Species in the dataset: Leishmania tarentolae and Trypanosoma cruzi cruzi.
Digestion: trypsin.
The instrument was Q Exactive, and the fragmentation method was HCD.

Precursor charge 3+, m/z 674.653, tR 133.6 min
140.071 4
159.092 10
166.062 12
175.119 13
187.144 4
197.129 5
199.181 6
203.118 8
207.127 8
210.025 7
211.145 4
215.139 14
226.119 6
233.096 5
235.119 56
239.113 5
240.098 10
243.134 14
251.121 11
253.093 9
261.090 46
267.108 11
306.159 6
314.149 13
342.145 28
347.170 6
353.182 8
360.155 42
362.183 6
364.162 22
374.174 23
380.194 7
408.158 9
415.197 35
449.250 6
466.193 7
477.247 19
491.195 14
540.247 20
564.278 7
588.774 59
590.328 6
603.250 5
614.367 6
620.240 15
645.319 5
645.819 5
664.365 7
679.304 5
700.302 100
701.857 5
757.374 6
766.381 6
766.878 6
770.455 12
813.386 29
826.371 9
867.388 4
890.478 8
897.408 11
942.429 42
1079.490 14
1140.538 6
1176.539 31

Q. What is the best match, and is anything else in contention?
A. (-17.03)-QTFMELLPHEIPHC(+57.02)MR
Chance of being right: 0.99
Not ruled out: none in contention

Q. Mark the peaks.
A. y5 (700.302), y9++ (588.774), PH internal (235.119), ME internal (261.090), y7 (942.429), b3 (360.155), y9 (1176.539), y6 (813.386), b3-H2O (342.145), MEL internal (374.174), PHE internal (364.162), y8++ (540.247), LPHE internal (477.247), b5 (620.240), EL-CO internal (215.139), b4 (491.195), y8 (1079.490), EL internal (243.134), y1 (175.119), HE internal (267.108), FME internal (408.158), y3 (466.193), HEI internal (380.194), HEI-H2O internal (362.183), y12++ isotope (766.878), y2 (306.159), y12++ (766.381), y12-H2O++ (757.374), y10++ isotope (645.819), y10++ (645.319), y4 (603.250), HE-CO internal (239.113), ME-CO internal (233.096), y11++ (701.857), LP internal (211.145)
Looks chimeric with: QQLAYFLHDPLMVDKAFDEYPR (4+, m/z 674.83): y4 (564.278), y5 (679.304), y6 (826.371), y7 (897.408), y9 (1140.538)